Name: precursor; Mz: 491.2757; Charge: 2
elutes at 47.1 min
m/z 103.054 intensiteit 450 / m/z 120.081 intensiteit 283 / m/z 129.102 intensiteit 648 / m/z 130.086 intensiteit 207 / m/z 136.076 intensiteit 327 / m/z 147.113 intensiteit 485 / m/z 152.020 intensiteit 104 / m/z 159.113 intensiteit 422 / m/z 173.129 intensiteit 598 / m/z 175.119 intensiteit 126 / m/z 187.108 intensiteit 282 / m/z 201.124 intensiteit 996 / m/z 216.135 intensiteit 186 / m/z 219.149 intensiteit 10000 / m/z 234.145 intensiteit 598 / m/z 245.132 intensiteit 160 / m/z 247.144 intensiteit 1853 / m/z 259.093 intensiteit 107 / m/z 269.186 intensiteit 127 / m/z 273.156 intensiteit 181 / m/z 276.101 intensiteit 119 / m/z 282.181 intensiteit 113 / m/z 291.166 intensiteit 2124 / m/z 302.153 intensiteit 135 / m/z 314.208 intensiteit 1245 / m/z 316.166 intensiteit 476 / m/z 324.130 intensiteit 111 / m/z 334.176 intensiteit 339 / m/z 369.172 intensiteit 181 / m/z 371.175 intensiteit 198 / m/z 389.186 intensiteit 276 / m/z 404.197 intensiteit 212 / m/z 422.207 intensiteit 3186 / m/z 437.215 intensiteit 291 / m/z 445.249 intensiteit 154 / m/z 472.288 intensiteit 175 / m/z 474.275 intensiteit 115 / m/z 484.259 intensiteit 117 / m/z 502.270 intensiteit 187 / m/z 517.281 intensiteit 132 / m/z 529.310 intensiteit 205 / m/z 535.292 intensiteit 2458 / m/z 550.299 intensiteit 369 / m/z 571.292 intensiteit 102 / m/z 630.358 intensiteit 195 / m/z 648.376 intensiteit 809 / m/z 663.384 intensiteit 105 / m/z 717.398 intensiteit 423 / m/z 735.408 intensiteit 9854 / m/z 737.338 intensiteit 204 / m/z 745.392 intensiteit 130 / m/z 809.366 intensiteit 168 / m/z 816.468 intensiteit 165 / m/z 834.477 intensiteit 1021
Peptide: FVSIIMGSK (moderate) / FVSILMGSK (very weak)
Peak labels under the best match: 147.113 y1; 234.145 y2; 291.166 y3; 422.207 y4; 535.292 y5; 648.376 y6; 735.408 y7; 834.477 y8; 247.144 b2; 334.176 b3; 129.102 y1-H2O; 130.086 y1-NH3; 216.135 y2-H2O; 273.156 y3-H2O; 404.197 y4-H2O; 517.281 y5-H2O; 717.398 y7-H2O; 816.468 y8-H2O; 316.166 b3-H2O; 219.149 a2; 159.113 VS-CO internal; 173.129 SI-CO internal; 187.108 VS internal; 201.124 SI internal; 245.132 IM internal; 276.101 MGS internal; 302.153 IMG internal; 314.208 SII internal; 389.186 IMGS internal; 445.249 SIIM internal; 120.081 imm. F

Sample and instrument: The study's record names Sulfurospirillum multivorans and Sulfurospirillum cavolei NBRC 109482. Sample details: material: cells; extract: crude extract, short SDS gel cleanup. Cleaved with trypsin. Fragmentation was carried out by HCD, with Orbitrap Fusion as the instrument.